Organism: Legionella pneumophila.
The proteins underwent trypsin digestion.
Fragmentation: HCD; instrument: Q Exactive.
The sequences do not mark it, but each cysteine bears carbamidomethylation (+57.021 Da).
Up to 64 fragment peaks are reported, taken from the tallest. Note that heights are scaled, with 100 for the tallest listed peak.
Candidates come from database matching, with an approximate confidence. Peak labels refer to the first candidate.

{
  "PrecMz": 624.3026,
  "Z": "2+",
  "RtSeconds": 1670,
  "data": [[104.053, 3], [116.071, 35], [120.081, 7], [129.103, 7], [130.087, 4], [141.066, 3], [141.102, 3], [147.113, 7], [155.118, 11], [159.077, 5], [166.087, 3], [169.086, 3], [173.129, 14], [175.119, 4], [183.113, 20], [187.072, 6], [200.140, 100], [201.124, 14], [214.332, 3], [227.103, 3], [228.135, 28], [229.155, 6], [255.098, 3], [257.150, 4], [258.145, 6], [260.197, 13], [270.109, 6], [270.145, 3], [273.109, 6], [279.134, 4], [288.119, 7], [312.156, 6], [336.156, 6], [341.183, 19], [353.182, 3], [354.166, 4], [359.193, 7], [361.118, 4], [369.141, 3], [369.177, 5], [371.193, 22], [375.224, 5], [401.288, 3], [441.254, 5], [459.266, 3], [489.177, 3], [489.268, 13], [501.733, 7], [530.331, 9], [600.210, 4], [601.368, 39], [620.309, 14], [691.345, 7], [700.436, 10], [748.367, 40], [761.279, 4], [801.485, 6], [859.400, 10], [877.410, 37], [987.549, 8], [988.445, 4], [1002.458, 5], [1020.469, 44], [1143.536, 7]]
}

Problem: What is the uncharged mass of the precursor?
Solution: Applying (m/z − 1.00728) × 2 yields 1246.591 Da.

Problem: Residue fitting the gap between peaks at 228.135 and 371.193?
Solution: Difference 143.058, in line with glutamate (E) with methylation (residue mass 143.058).

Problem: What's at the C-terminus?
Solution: Lysine, written K.

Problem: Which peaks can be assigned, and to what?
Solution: 147.113 (y1) | 260.197 (y2) | 375.224 (y3) | 489.268 (y4) | 620.309 (y5) | 691.345 (y6) | 748.367 (y7) | 877.410 (y8) | 1020.469 (y9) | 228.135 (b2) | 371.193 (b3) | 129.103 (y1-H2O) | 130.087 (y1-NH3) | 859.400 (y8-H2O) | 1002.458 (y9-H2O) | 501.733 (y9-H2O 2+) | 353.182 (b3-H2O) | 354.166 (b3-NH3) | 200.140 (a2) | 159.077 (internal EG-CO) | 187.072 (internal EG) | 229.155 (internal LE(me)-CO) | 255.098 (internal E(me)E-H2O) | 257.150 (internal LE(me)) | 273.109 (internal E(me)E) | 361.118 (internal MND) | 104.053 (imm(M))

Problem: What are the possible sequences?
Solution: NLE(me)EGAMNDLK (90%)

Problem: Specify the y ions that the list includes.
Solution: y1, y2, y3, y4, y5, y6, y7, y8 and y9.

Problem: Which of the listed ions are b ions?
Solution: b2 and b3.

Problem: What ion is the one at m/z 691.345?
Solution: m/z 691.345 is assigned as y6, that is, the last 6 residues (AMNDLK), charge 1+.